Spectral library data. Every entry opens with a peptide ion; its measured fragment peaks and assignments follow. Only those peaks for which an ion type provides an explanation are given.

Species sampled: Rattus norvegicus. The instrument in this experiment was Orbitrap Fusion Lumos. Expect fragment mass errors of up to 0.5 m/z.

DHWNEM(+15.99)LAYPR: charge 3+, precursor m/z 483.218
[
136.1,553 <imm. Y>;
159.0,320 <imm. W>;
175.1,766 <y1>;
253.1,670 <b2>;
255.1,493 <y2-NH3>;
272.2,532 <y2>;
435.1,659 <y3>;
439.1,348 <b3>;
506.2,999 <y4>;
619.3,700 <y5>;
620.3,301 <y5 iso1>;
682.2,675 <b5>;
683.3,205 <b5 iso1>;
829.2,279 <b6>
]
Match probability: 0.99

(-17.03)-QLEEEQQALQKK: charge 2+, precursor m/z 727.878
[
147.1,560 <y1>;
197.1,958 <a2>;
225.1,787 <b2>;
257.2,513 <y2-H2O>;
275.2,778 <y2>;
326.2,295 <a3>;
354.1,779 <b3>;
355.1,243 <b3 iso1>;
385.2,434 <y3-H2O>;
403.2,477 <y3>;
483.2,535 <b4>;
486.7,255 <y8++>;
516.4,686 <y4>;
517.3,175 <y4 iso1>;
551.3,305 <y9++>;
587.4,999 <y5>;
588.5,255 <y5 iso1>;
612.1,517 <b5>;
715.4,610 <y6>;
716.4,185 <y6 iso1>;
843.4,437 <y7>;
844.3,164 <y7 iso1>;
868.3,187 <b7>;
939.4,237 <b8>;
955.5,222 <y8-NH3>;
972.5,614 <y8>;
973.5,248 <y8 iso1>;
1101.5,336 <y9>;
1102.5,161 <y9 iso1>
]
Match probability: 0.99

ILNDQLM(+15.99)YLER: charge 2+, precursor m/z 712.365
[
136.0,133 <imm. Y>;
157.1,99 <y1-H2O>;
175.1,671 <y1>;
199.2,999 <a2>;
227.1,411 <b2>;
304.1,281 <y2>;
341.1,236 <b3>;
364.1,228 <y5++>;
417.1,246 <y3>;
438.3,116 <b4-H2O>;
439.2,139 <b4-NH3>;
456.2,132 <b4>;
580.2,407 <y4>;
581.0,106 <y4 iso1>;
727.3,371 <y5>;
728.4,89 <y5 iso1>;
840.3,304 <y6>;
841.4,87 <y6 iso1>;
968.4,219 <y7>;
969.3,100 <y7 iso1>;
1083.4,133 <y8>;
1197.5,306 <y9>;
1198.5,136 <y9 iso1>
]
Match probability: 0.99

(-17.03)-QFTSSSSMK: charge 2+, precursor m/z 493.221
[
129.1,990 <y1-H2O>;
147.1,781 <y1>;
231.1,999 <a2>;
259.1,299 <b2>;
278.2,432 <y2>;
342.2,173 <b3-H2O>;
365.1,505 <y3>;
429.2,164 <b4-H2O>;
452.2,437 <y4>;
539.2,593 <y5>;
540.2,248 <y5 iso1>;
626.3,697 <y6>;
727.4,178 <y7>
]
Match probability: 0.99